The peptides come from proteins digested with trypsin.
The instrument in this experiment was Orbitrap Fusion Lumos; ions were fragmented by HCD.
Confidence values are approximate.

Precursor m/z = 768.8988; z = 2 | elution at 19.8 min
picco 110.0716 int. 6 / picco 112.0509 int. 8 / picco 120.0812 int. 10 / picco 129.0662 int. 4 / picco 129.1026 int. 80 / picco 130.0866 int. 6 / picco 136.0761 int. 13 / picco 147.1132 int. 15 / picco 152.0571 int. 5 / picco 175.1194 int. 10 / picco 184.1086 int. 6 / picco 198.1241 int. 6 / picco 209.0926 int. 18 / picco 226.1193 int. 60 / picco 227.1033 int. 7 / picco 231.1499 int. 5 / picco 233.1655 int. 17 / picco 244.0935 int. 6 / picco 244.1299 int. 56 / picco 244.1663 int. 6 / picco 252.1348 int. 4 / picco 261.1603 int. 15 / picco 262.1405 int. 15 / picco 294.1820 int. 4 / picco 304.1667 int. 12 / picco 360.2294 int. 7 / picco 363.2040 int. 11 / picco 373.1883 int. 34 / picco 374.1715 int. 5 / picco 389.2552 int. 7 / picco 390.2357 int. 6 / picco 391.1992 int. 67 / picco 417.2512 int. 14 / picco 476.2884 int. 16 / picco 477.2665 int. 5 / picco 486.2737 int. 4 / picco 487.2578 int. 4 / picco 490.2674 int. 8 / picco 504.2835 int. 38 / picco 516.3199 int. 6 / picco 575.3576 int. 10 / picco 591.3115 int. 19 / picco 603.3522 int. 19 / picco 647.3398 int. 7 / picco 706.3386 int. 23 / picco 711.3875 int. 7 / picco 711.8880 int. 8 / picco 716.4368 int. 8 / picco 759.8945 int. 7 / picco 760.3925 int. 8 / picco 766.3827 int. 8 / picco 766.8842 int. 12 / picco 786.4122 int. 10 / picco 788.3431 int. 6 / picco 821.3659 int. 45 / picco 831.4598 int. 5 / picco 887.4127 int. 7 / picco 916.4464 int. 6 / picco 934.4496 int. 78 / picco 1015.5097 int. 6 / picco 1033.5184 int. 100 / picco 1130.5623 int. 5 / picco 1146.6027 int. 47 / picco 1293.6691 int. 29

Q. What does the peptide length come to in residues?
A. The peptide is 13 residues long.

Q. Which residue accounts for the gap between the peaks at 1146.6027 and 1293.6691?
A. Difference 147.0664, in line with phenylalanine (F) (residue mass 147.0684).

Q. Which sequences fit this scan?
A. DKFIVLDDNSKDK
Probability correct: 0.99

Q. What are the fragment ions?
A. immonium F at 120.0812, y1-H2O at 129.1026, y1-NH3 at 130.0866, y1 at 147.1132, b2-H2O at 226.1193, b2-NH3 at 227.1033, internal FI-CO at 233.1655, b2 at 244.1299, internal FI at 261.1603, y2 at 262.1405, internal FIV at 360.2294, a3 at 363.2040, b3-H2O at 373.1883, b3-NH3 at 374.1715, internal KFI at 389.2552, y3 at 390.2357, b3 at 391.1992, a4 at 476.2884, y4 at 477.2665, b4-H2O at 486.2737, b4-NH3 at 487.2578, b4 at 504.2835, a5 at 575.3576, y5 at 591.3115, b5 at 603.3522, y11 2+ at 647.3398, y6 at 706.3386, y12 2+ at 711.3875, y12 2+ 13C at 711.8880, b6 at 716.4368, precursor-H2O 2+ at 759.8945, precursor-NH3 2+ at 760.3925, y7 at 821.3659, b7 at 831.4598, y8-H2O at 916.4464, y8 at 934.4496, y9-H2O at 1015.5097, y9 at 1033.5184, y10 at 1146.6027, y11 at 1293.6691

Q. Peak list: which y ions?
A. y1, y2, y3, y4, y5, y6, y7, y8, y9, y10, y11 and y12.

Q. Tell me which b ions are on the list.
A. b2, b3, b4, b5, b6 and b7.

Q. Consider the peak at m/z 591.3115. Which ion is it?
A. The peak at m/z 591.3115 is the ion y5, which here means the last 5 residues (NSKDK), charge 1+.

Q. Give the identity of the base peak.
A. Ion: y9. m/z: 1033.5184. Corresponds to the last 9 residues (VLDDNSKDK), charge 1+.